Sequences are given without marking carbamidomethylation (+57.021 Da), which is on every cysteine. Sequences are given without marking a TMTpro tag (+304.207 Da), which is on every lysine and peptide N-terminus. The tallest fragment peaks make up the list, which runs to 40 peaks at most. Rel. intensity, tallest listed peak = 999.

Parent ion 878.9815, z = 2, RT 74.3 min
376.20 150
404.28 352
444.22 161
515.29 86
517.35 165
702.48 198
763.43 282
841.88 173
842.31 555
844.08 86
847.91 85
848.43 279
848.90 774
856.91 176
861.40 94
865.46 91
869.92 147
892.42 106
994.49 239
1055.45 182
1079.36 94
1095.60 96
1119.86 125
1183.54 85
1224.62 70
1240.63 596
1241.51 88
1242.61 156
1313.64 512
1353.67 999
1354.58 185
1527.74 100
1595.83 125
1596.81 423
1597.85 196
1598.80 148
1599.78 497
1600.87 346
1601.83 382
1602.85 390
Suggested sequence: VLGQYETFAPATR [99%]
Formula: C74[13C]7H126N18[15N]2O23 | Monoisotopic mass: 1755.9480 Da | Error: +0.2 ppm | Explained intensity: 52% | Cleavages seen: 9 of 12 | Protein: Putative hydrolase (KY5_4448, A0A291QD76) | Location: 131-143 | Organism: Streptomyces formicae | Neutral mass: 1755.948 Da
Fragment assignments: 376.20 -> a1 | 404.28 -> b1 | 444.22 -> y4 | 515.29 -> y5 | 517.35 -> b2 | 702.48 -> b4 | 763.43 -> y7 | 848.43 -> b5-17 | 865.46 -> b5 | 869.92 -> parent-18(2+) | 892.42 -> y8 | 994.49 -> b6 | 1055.45 -> y9 | 1095.60 -> b7 | 1183.54 -> y10 | 1224.62 -> b8-18 | 1240.63 -> y11 | 1241.51 -> y11+i | 1242.61 -> b8 | 1313.64 -> b9 | 1353.67 -> y12 | 1354.58 -> y12+i

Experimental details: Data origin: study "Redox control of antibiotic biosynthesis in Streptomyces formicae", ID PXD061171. The specimen is from Streptomyces formicae. The sample: material: whole-cell biomass; medium: SFM agar; time: 5 days growth. Protein digestion was performed with trypsin. Run on Orbitrap Eclipse, fragmented with CID. Fragments were measured at unit resolution, so match them within 0.5 m/z.